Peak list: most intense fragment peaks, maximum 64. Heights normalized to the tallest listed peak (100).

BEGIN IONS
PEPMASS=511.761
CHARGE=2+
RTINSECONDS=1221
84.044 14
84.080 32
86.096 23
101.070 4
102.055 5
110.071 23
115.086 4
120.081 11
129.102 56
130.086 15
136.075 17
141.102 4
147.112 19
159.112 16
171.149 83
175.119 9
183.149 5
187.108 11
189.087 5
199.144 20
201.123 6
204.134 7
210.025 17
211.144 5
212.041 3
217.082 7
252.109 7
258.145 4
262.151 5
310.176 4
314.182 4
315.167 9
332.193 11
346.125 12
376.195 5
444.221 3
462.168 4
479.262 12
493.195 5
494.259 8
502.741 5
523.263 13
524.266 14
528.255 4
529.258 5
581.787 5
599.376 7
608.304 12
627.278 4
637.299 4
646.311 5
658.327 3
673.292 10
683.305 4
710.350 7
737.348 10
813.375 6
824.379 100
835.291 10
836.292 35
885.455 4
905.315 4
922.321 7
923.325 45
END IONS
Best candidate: VVSEEFQGK [secure]
Calculated mass: 1021.5080 Da | Matched intensity: 54% | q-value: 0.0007
Ions assigned: 147.112 (y1 +K), 204.134 (y2 +G), 332.193 (y3 +Q), 479.262 (y4 +F), 608.304 (y5 +E), 737.348 (y6 +E), 824.379 (y7 +S), 199.144 (b2 +VV), 129.102 (y1-18), 130.086 (y1-17), 187.108 (y2-17), 314.182 (y3-18), 315.167 (y3-17), 171.149 (a2), 346.125 (internal SEE), 493.195 (internal SEEF), 84.044 (imm. E-18), 84.080 (imm. K-17), 101.070 (imm. Q), 102.055 (imm. E), 120.081 (imm. F)

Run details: Organism: Lathyrus oleraceus. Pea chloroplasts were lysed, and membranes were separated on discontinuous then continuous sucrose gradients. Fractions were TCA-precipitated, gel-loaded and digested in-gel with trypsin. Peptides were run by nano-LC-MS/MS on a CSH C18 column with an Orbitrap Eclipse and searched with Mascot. Sample details: material: chloroplast membrane fraction; extract: sucrose gradient membrane fraction, in-gel tryptic digest. Digest: trypsin. Which instrument? Orbitrap Eclipse.